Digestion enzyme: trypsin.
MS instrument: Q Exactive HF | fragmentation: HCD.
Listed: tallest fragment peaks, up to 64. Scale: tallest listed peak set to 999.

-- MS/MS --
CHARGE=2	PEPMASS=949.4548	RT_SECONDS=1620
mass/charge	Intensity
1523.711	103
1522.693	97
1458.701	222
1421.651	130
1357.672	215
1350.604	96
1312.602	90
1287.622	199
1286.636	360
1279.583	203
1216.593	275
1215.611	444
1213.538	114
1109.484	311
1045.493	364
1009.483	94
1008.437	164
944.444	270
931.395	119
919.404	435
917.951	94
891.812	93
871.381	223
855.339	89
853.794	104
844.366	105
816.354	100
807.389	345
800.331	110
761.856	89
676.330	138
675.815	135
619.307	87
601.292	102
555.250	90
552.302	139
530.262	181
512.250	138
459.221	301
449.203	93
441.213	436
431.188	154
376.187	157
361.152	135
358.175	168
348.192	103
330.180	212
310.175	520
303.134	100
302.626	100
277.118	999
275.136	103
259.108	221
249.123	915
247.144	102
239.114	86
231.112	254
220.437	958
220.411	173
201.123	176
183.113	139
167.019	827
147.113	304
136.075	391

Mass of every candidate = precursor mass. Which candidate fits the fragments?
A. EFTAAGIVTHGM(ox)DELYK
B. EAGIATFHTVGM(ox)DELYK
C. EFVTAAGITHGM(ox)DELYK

C; EFVTAAGITHGM(ox)DELYK. Count the b and y ions that match: 9 for A, 4 for B and 16 for C.

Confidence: very strong, 99%
Fragment annotation: {"147.113": "y1", "310.175": "y2", "552.302": "y4", "871.381": "y7", "1008.437": "y8", "1109.484": "y9", "555.250": "y9++", "1279.583": "y11", "1350.604": "y12", "675.815": "y12++", "1421.651": "y13", "1522.693": "y14", "761.856": "y14++", "277.118": "b2", "376.187": "b3", "619.307": "b6", "676.330": "b7", "807.389": "y7-CH4SO", "944.444": "y8-CH4SO", "1045.493": "y9-CH4SO", "1286.636": "y12-CH4SO", "1357.672": "y13-CH4SO", "259.108": "b2-H2O", "358.175": "b3-H2O", "459.221": "b4-H2O", "530.262": "b5-H2O", "601.292": "b6-H2O", "1213.538": "b12-H2O", "249.123": "a2", "348.192": "a3", "183.113": "int. VT-H2O", "201.123": "int. VT", "239.114": "int. TH", "247.144": "int. FV", "136.075": "imm(Y)"}